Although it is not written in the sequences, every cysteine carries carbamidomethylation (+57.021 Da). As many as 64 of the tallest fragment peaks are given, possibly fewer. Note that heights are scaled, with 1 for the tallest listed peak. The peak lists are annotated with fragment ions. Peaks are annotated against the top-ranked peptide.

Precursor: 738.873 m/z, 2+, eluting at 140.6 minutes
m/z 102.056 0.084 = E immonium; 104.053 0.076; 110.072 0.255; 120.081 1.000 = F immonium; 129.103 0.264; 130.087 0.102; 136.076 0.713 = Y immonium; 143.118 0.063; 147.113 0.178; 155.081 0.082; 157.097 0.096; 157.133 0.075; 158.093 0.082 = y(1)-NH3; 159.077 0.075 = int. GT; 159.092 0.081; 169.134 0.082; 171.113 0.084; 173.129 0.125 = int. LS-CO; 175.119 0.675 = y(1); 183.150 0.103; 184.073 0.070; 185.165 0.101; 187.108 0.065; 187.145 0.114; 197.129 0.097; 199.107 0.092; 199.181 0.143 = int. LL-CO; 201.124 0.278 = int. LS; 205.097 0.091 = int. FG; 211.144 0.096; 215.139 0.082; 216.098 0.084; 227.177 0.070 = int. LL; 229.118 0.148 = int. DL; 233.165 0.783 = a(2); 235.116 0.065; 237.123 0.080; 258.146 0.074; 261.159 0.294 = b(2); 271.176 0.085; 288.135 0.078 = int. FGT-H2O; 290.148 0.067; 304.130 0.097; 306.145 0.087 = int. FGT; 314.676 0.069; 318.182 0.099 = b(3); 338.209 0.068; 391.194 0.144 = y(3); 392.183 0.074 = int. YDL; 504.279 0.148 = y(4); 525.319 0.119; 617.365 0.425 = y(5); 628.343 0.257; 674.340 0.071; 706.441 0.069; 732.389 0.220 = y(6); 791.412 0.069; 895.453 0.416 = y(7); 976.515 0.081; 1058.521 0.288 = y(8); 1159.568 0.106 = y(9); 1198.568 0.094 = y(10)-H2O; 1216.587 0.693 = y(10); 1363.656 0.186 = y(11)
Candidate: IFGTYYDLLSER (confident, 99%)
Backbone bonds with an ion: 10 of 11
Protein: ABC-type antigen peptide transporter (haf-4, Q9TZD9)
Position in protein: 339-350
Measured neutral mass: 1475.731 Da

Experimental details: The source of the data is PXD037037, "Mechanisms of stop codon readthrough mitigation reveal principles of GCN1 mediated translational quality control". The study's record names Caenorhabditis elegans and Homo sapiens. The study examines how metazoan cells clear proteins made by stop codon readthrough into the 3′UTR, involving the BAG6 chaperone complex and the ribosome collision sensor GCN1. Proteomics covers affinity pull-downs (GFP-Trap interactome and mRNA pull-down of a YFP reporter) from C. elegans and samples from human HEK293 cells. Protease for the digest: trypsin. Spectra from Q Exactive HF, fragmentation method HCD.